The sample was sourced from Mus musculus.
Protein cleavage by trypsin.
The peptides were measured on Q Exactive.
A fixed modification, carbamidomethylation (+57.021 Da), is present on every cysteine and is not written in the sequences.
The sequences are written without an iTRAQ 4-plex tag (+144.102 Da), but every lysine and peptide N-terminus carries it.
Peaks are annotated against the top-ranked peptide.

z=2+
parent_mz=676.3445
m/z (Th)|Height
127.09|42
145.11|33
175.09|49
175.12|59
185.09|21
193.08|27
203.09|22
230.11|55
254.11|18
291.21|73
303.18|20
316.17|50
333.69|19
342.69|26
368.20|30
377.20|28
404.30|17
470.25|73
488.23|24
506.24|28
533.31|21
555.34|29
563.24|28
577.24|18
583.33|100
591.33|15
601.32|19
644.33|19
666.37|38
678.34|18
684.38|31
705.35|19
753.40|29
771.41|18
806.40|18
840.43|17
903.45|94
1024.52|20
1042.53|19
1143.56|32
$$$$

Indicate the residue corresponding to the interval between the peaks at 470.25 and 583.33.
Gap: 113.08 | Match: leucine or isoleucine (L/I) | Residue mass: 113.08

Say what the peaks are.
193.08,y2 +SS
316.17,b2 +GN
470.25,b4 +PG
583.33,b5 +L
684.38,b6 +T
771.41,b7 +S
666.37,b6-H2O
753.40,b7-H2O
840.43,b8-H2O
1042.53,b10-H2O
555.34,a5
145.11,intact tag

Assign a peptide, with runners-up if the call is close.
GNPGLTSSTTVSS
Probability correct: 99%

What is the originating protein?
Cation channel sperm-associated auxiliary subunit beta (Catsperb, A2RTF1), residues 1097 to 1109.

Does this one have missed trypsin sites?
Zero missed sites.

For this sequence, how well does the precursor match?
The m/z calculates to 676.3447, so the error is -0.3 ppm.

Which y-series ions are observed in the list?
y2.